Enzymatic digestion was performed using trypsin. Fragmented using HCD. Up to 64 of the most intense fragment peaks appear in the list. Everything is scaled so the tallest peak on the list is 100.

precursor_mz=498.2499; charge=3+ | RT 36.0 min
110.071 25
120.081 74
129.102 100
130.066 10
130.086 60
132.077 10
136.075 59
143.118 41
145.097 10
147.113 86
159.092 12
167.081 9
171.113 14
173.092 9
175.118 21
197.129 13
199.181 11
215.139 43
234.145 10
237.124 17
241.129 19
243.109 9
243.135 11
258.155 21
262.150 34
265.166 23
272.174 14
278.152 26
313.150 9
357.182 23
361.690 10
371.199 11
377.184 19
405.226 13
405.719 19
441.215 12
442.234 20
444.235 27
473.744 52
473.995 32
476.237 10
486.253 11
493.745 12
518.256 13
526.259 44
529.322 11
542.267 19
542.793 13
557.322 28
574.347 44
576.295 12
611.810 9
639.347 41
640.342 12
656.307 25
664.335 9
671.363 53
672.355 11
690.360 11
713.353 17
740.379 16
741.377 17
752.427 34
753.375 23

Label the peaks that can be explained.
| m/z | ion |
|---|---|
| 147.113 | y1 |
| 278.152 | y2 |
| 441.215 | y3 |
| 542.267 | y4 |
| 656.307 | y5 |
| 377.184 | y6^2+ |
| 258.155 | b2 |
| 444.235 | b3 |
| 557.322 | b4 |
| 671.363 | b5 |
| 740.379 | b6 |
| 476.237 | b8^2+ |
| 129.102 | y1-18 |
| 130.086 | y1-17 |
| 241.129 | b2-17 |
| 361.690 | b6-18^2+ |
| 518.256 | b9-17^2+ |
| 529.322 | a4 |
| 313.150 | int PNT |
| 136.075 | imm(Y) |
| 159.092 | imm(W) |

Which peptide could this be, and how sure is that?
TRWLNS[-18.0106]PNTYMK (confidence 0.90)

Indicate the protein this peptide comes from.
Gamma-adducin (ADD3, Q9UEY8, Homo sapiens), residues 437 to 448; the same sequence is also encoded elsewhere (other genes: 1).

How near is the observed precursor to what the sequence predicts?
m/z calculated: 498.2504. Resulting error: -0.9 ppm.